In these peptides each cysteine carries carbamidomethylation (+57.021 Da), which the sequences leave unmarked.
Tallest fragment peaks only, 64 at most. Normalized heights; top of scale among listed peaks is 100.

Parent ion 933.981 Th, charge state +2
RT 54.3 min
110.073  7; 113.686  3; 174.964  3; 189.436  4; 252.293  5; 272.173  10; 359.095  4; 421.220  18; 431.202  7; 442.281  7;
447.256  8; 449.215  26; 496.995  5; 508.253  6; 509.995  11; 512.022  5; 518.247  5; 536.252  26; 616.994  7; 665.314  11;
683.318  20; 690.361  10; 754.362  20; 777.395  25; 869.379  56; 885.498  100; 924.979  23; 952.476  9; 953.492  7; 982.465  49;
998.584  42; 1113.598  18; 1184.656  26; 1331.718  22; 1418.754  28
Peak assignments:
y2 +PR 272.173
y4 +GL 442.281
y8 885.498
y9 +I 998.584
y10 +D 1113.598
y11 +A 1184.656
y12 +F 1331.718
y13 +S 1418.754
b4 449.215
b5 +S 536.252
b6 +F 683.318
b7 +A 754.362
b8 +D 869.379
b9 +I 982.465
b4-H2O 431.202
b5-H2O 518.247
b6-H2O 665.314
a4 421.220
a5 508.253
p-H2O++ 924.979
immonium H 110.073
Top candidate: [Gln->pyro-Glu]-QLSHSFADIPFQAGLPR
Reliability: 0.99
Other possibilities: none
Mods: cyclisation to pyroglutamate on the N-terminus; Chemical formula: C86H127N23O24; Backbone bonds with an ion: 8 of 16; Protein's organism: Homo sapiens

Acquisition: Biological source: Homo sapiens. For these spectra the fragmentation method was HCD.